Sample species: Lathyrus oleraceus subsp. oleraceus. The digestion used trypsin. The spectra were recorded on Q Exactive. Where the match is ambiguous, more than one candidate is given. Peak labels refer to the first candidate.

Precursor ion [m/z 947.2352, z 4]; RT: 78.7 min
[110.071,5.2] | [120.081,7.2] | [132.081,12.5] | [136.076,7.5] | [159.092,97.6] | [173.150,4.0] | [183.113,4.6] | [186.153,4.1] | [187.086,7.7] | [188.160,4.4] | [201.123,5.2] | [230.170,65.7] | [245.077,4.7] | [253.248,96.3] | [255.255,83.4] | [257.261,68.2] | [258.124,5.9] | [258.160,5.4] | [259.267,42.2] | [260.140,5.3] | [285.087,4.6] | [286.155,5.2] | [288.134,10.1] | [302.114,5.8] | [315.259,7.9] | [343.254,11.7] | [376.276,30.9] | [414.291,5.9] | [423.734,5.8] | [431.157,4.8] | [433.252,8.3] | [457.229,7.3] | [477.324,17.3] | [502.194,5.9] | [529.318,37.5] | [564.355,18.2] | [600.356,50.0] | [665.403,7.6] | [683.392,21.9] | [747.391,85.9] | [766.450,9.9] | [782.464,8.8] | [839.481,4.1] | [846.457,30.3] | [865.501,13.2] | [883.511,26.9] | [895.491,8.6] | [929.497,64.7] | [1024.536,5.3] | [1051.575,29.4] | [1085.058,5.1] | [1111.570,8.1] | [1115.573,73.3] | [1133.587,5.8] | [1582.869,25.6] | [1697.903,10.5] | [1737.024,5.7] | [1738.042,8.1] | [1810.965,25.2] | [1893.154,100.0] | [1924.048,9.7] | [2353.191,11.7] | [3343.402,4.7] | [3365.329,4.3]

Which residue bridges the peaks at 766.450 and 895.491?
The difference is 129.041, which corresponds to glutamate (E), residue mass 129.043.

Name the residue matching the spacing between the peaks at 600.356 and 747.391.
Taking the difference yields 147.035, in agreement with methionine (M) with oxidation, residue mass 147.035.

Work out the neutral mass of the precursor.
Evaluating 4 × (m/z − 1.00728) gives 3784.912 Da.

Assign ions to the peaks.
376.276 (y1), 477.324 (y2), 564.355 (y3), 665.403 (y4), 766.450 (y5), 895.491 (y6), 1024.536 (y7), 1111.570 (y8), 1582.869 (y10), 1810.965 (y12), 1924.048 (y13), 343.254 (b1), 414.291 (b2), 529.318 (b3), 600.356 (b4), 747.391 (b5), 846.457 (b6), 1133.587 (b8), 683.392 (b5-CH4SO), 782.464 (b6-CH4SO), 883.511 (b7-CH4SO), 929.497 (b7-H2O), 1115.573 (b8-H2O), 315.259 (a1), 183.113 (internal-VT-H2O), 201.123 (internal-VT), 245.077 (internal-DE), 258.124 (internal-AW), 258.160 (internal-WV-CO), 260.140 (internal-TW-CO), 286.155 (internal-WV), 288.134 (internal-TW), 302.114 (internal-WD), 431.157 (internal-WDE), 502.194 (internal-EAWD), 159.092 (imm W), 230.170 (tag ion)

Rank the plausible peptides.
1. [TMT6plex]-LADAM[Oxidation]VTWVEAWDEINNNK[TMT6plex]SEETTSTK[TMT6plex], probability 99%

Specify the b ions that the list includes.
b1, b2, b3, b4, b5, b6 and b8.

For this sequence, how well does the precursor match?
Using the theoretical m/z of 947.2341, one obtains an error of +1.1 ppm.

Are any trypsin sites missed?
1 altogether: after K19.

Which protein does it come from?
Probable UDP-arabinopyranose mutase 1 (UPTG, O04300, Pisum sativum), residues 330 to 356.